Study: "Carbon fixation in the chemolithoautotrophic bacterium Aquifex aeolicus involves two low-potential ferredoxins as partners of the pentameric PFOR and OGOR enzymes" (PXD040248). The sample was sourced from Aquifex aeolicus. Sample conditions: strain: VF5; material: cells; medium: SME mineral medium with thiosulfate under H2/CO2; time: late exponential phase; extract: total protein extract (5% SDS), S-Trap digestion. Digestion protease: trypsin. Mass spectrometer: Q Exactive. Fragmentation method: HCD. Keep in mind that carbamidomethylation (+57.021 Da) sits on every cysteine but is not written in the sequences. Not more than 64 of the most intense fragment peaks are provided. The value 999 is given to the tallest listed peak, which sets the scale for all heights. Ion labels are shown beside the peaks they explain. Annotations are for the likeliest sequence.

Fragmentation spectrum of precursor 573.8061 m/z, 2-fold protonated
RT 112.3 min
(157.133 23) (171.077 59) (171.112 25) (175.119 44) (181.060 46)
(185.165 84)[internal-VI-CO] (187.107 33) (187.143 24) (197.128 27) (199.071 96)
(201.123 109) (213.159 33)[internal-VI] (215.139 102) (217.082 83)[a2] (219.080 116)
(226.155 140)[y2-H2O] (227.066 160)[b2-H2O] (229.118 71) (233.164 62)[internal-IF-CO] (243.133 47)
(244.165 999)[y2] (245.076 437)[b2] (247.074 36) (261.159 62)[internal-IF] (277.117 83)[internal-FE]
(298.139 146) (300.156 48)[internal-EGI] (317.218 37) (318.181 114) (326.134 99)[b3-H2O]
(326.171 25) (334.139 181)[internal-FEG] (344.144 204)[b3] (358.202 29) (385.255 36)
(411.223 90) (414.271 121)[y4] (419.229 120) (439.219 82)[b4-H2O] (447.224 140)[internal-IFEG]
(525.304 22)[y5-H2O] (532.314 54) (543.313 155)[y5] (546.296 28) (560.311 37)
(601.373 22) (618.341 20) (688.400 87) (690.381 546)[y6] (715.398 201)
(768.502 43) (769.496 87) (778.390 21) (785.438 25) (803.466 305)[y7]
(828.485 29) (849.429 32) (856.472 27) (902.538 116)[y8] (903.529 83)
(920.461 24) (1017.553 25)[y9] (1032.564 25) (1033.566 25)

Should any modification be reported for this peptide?
The answer is no.

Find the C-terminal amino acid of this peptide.
Lysine (K)

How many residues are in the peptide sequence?
Peptide length = 10 residues.

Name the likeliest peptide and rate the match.
EDVIFEGIPK - 99%
Probably mixed in: LGFLPGTIAEK (2+, m/z 573.33): b2 171.112, b3 318.181, y6 618.341, y7 715.398, y8 828.485, y10 1032.564